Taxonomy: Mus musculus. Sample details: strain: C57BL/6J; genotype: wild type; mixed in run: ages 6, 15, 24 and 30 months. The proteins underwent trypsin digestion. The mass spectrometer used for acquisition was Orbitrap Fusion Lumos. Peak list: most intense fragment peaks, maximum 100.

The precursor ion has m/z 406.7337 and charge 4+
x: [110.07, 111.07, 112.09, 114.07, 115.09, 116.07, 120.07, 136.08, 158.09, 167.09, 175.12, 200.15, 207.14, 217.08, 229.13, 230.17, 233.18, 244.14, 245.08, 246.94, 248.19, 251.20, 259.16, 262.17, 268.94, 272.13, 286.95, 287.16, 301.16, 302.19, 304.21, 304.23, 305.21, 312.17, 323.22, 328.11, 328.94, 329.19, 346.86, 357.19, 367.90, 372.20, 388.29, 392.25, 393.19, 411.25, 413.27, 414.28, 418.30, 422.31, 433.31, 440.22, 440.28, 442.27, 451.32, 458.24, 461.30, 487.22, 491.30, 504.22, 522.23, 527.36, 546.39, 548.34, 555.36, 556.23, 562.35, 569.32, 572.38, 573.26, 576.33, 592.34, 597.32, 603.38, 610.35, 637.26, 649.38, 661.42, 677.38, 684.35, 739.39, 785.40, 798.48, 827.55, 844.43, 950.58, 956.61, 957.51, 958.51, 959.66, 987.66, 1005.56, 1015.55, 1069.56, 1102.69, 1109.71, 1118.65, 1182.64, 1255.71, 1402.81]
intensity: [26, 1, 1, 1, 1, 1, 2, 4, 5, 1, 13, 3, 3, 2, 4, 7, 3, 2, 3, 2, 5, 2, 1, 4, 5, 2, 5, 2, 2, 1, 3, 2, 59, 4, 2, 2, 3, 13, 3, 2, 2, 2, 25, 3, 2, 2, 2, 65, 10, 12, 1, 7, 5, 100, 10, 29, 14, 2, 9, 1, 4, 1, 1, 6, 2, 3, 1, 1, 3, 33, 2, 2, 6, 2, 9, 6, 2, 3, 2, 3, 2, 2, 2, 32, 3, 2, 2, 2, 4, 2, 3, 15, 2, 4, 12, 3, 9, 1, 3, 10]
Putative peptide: (tmtpro)-HLK(tmtpro)DEM(ox)AR
Probability correct: 0.99
Formula: C57[13C]14H120N16[15N]4O20S | Mass error: -0.2 ppm | Share of listed intensity explained: 59% | Bonds covered: 6 of 7 | Source protein: Desmin (Des, P31001) | Species: Mus musculus
Peak annotations: 175.12 y1 | 393.19 y3 | 522.23 y4 | 637.26 y5 | 1069.56 y6 | 357.19 y6^3 | 1182.64 y7 | 442.27 b1 | 555.36 b2 | 987.66 b3 | 1102.69 b4 | 411.25 b5^3 | 158.09 y1-NH3 | 229.13 y2-NH3 | 329.19 y3-CH4SO | 458.24 y4-CH4SO | 504.22 y4-H2O | 573.26 y5-CH4SO | 1005.56 y6-CH4SO | 1118.65 y7-CH4SO | 414.28 a1 | 527.36 a2 | 959.66 a3 | 661.42 int(LK(tmtpro)D) | 677.38 int(K(tmtpro)DE) | 110.07 Imm-H | 112.09 Imm-R-NH3 | 305.21 intact tag